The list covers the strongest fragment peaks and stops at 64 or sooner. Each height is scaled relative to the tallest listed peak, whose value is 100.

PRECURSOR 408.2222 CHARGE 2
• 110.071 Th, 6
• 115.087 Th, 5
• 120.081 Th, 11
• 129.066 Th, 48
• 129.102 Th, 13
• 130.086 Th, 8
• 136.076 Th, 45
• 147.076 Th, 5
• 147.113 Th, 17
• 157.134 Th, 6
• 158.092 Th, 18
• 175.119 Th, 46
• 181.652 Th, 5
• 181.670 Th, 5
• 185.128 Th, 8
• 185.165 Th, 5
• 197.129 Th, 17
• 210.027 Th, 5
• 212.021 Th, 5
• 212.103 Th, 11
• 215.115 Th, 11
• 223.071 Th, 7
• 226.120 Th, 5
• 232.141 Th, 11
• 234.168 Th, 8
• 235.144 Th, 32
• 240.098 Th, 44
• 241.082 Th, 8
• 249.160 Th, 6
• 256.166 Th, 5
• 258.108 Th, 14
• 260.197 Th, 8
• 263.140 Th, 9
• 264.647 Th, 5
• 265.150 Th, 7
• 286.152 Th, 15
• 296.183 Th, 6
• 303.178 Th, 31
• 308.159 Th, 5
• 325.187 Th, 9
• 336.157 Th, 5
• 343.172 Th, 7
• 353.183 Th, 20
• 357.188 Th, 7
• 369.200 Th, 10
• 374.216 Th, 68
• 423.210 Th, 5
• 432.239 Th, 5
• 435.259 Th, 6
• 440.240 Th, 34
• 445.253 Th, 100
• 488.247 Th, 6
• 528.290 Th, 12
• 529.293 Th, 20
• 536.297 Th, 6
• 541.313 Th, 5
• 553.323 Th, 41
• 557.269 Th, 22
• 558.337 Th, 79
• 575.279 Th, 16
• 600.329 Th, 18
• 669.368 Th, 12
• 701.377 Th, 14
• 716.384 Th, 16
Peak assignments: y1 at 175.12 | y2 at 232.14 | y3 at 303.18 | y4 at 374.22 | y5 at 445.25 | y6 at 558.34 | b2 at 258.11 | y1-NH3 at 158.09 | y2-NH3 at 215.12 | y3-NH3 at 286.15 | y4-NH3 at 357.19 | y6-NH3 at 541.31 | y7-NH3 at 669.37 | b2-H2O at 240.10 | b2-NH3 at 241.08 | b3-H2O at 353.18 | internal-AG at 129.07 | internal-LA-CO at 157.13 | internal-LA at 185.13 | internal-LAA at 256.17
Putative IDs:
1. EQLAAAGR (99%)
Modified residues: none
Theoretical neutral mass: 814.4297 Da
Protein's organism: Mycobacterium tuberculosis
Observed mass: 814.430 Da

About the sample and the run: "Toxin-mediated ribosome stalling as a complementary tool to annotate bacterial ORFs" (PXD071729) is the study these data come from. The sample was obtained from Mycobacterium tuberculosis H37Rv. Proteins were subjected to digestion with trypsin. Instrument for these spectra: Orbitrap Eclipse.